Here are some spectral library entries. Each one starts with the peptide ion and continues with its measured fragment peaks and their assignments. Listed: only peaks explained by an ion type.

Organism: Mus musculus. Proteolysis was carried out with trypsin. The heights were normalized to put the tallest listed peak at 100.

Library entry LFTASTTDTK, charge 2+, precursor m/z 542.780
120.081 : 100 "imm F"
233.165 : 96 "a2"
824.398 : 93 "y8"
129.102 : 52 "y1-H2O"
652.315 : 40 "y6"
248.160 : 39 "y2"
261.159 : 32 "b2"
723.349 : 31 "y7"
147.113 : 24 "y1"
971.464 : 15 "y9"
464.233 : 14 "y4"
130.086 : 14 "y1-NH3"
806.382 : 11 "y8-H2O"
953.461 : 10 "y9-H2O"
565.284 : 10 "y5"
363.185 : 9 "y3"
145.097 : 8 "TA-CO internal"
173.092 : 7 "TA internal"
344.197 : 7 "b3-H2O"
230.150 : 7 "y2-H2O"
249.123 : 6 "FT internal"
405.163 : 6 "STTD internal"
362.207 : 5 "b3"
533.775 : 5 "p-H2O++"
Chance of being right: 0.99